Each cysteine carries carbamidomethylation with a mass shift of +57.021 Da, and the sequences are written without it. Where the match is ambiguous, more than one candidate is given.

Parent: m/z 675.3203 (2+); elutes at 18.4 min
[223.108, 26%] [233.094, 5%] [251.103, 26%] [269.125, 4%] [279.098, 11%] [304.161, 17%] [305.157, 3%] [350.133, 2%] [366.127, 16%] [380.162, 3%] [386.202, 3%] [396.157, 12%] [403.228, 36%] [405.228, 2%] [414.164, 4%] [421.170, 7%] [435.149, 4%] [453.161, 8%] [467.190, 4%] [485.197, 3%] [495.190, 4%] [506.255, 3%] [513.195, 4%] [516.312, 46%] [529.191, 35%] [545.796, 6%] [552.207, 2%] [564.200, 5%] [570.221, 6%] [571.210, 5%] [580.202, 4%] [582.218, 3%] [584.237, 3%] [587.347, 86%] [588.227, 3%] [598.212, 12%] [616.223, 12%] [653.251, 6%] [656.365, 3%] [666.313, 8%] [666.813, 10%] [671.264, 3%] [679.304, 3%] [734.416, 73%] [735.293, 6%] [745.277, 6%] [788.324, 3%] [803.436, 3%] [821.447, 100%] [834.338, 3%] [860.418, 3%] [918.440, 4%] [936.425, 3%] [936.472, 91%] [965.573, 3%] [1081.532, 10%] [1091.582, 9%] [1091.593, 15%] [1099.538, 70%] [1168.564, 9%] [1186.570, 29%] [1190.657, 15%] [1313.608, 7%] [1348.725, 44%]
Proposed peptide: YSYDSFALVER
Confidence in the match: 0.99
Chemical formula: C62H88N14O20
Precursor error: -2.9 ppm
Cleavages seen: 9 of 10
Protein's organism: Akkermansia muciniphila
Precursor neutral mass: 1348.626 Da
Assigned peaks: 304.161 = y2, 403.228 = y3, 516.312 = y4, 587.347 = y5, 734.416 = y6, 821.447 = y7, 936.472 = y8, 1099.538 = y9, 1186.570 = y10, 251.103 = b2, 414.164 = b3, 529.191 = b4, 616.223 = b5, 386.202 = y3-NH3, 803.436 = y7-H2O, 1081.532 = y9-H2O, 1168.564 = y10-H2O, 233.094 = b2-H2O, 396.157 = b3-H2O, 598.212 = b5-H2O, 745.277 = b6-H2O, 223.108 = a2, 588.227 = a5, 666.313 = precursor-H2O 2+, 666.813 = precursor-NH3 2+, 279.098 = internal-YD, 350.133 = internal-DSF, 366.127 = internal-SYD, 421.170 = internal-DSFA, 453.161 = internal-SYDS, 513.195 = internal-YDSF

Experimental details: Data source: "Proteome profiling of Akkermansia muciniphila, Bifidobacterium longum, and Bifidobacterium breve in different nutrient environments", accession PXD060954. The sample was prepared from Akkermansia muciniphila ATCC BAA-835. Conditions of this sample: strain: ATCC BAA-835; treatment: monoculture; medium: BHI base medium; material: cell pellet; time: 24 h. The peptides come from proteins digested with trypsin. Which instrument? timsTOF Pro.